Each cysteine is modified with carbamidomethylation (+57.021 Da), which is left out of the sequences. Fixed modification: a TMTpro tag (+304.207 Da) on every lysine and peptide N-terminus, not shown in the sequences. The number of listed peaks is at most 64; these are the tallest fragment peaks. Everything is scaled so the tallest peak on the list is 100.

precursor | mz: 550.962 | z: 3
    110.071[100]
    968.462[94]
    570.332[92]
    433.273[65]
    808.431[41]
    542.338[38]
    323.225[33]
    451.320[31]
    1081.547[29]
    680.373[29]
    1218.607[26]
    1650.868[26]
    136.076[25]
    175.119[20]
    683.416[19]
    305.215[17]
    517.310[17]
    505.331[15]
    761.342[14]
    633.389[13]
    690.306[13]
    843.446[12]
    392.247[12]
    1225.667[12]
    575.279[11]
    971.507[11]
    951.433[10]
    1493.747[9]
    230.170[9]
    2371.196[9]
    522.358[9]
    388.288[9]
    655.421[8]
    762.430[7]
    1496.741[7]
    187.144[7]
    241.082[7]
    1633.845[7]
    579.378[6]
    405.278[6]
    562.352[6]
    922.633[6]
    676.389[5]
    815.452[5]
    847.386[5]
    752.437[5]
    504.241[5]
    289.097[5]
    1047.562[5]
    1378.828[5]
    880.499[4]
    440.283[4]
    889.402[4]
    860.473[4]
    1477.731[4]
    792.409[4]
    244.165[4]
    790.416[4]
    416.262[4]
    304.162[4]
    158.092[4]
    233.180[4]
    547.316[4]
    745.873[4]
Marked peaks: 175.119 [y1]; 416.262 [y3]; 517.310 [y4]; 680.373 [y5]; 808.431 [y6]; 968.462 [y7]; 1081.547 [y8]; 1218.607 [y9]; 433.273 [b1]; 570.332 [b2]; 683.416 [b3]; 843.446 [b4]; 971.507 [b5]; 158.092 [y1-NH3]; 790.416 [y6-H2O]; 951.433 [y7-NH3]; 405.278 [a1]; 542.338 [a2]; 655.421 [a3]; 815.452 [a4]; 1650.868 [prec]; 289.097 [internal CQ]; 110.071 [imm. H]; 136.076 [imm. Y]; 305.215 [whole tag]
Assignment: QHLCQYTQLR [99%]
Modifications: only the fixed ones
Cleavages seen: 8 of 9
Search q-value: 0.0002
Protein: Growth arrest-specific protein 7 (Gas7, O55148)
Location: 367-376
Organism: Rattus norvegicus
Measured neutral mass: 1649.864 Da
Residues the ladder does not order: Q8-L9

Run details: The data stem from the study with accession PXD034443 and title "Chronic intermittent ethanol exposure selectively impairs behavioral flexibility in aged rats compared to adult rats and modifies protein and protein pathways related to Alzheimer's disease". This one is from Rattus norvegicus. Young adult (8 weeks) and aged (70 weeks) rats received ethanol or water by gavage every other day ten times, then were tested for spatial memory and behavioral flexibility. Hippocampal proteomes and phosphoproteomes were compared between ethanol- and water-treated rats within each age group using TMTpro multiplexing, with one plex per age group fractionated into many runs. Recorded for this sample: material: hippocampus; time: young adult (8 weeks old at start); tmt mix: ethanol gavage and water gavage rats; fraction: 5. Digestion: trypsin. Instrument of acquisition: Q Exactive HF.